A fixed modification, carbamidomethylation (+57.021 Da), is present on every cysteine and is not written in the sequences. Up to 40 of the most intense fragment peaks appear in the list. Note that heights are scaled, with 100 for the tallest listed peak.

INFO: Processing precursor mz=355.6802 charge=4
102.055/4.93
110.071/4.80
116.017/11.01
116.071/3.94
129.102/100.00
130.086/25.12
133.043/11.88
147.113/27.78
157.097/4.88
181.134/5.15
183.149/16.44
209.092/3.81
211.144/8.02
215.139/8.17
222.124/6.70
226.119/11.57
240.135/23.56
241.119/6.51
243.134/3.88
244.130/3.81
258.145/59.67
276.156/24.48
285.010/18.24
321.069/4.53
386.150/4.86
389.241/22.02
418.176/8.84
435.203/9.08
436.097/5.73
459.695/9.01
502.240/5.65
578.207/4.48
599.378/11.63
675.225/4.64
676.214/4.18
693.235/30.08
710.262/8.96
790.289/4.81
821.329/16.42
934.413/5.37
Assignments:
- 102.06: imm. E
- 129.10: y1-H2O
- 130.09: y1-NH3
- 133.04: imm. C(cam)
- 147.11: y1
- 183.15: int PL-CO
- 211.14: int PL
- 215.14: int LE-CO
- 240.14: b2-H2O
- 241.12: b2-NH3
- 243.13: int LE
- 244.13: int DK
- 258.15: b2
- 276.16: y2
- 321.07: int CC
- 389.24: y3
- 418.18: b3
- 436.10: int CCD
- 459.70: b7++
- 578.21: b4
- 599.38: y5
- 675.23: b5-H2O
- 676.21: b5-NH3
- 693.24: b5
- 821.33: b6
Best match: KECCDKPLLEK (firm)
Mods: only the fixed ones | Elemental formula: C59H102N16O20S2 | Precursor error: +1.4 ppm | Share of listed intensity explained: 80% | Cleavages seen: 9 of 10 | Residues the ladder does not order: K1-E2

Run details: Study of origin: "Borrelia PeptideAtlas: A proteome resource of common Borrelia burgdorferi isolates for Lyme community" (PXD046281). The analysed material came from Borreliella burgdorferi. Conditions of this sample: run type: fraction series; strain: B31-5A4; extract: total proteome, high pH reversed-phase fractionation; fraction: fraction 10.